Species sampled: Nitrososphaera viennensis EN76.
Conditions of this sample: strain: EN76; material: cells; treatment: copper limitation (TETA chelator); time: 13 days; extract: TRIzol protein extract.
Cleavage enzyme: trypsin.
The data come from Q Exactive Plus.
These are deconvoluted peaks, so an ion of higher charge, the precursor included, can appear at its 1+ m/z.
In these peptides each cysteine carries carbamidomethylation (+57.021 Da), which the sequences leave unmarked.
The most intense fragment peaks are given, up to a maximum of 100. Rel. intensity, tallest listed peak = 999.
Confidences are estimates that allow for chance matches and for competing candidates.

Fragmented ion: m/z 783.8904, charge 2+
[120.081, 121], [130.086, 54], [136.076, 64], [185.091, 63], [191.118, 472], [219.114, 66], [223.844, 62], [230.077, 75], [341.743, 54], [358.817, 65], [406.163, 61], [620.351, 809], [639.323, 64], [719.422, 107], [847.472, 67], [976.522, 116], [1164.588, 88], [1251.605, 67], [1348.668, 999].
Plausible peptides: {"AFPSGMEQVPGKYR": "very high"}
Precursor error: +0.1 ppm | Matched intensity: 87% | Bonds covered: 7 of 13 | Organism: Nitrososphaera viennensis | Measured neutral mass: 1565.766 Da | Order not fixed by the main ion series: A1-F2, G5-M6, P10-R14
Assignments:
- imm(F), 120.081
- imm(Y), 136.076
- internal-PS, 185.091
- a2, 191.118
- b2, 219.114
- y5, 620.351
- y6, 719.422
- y7, 847.472
- y8, 976.522
- y10, 1164.588
- y11, 1251.605
- y12, 1348.668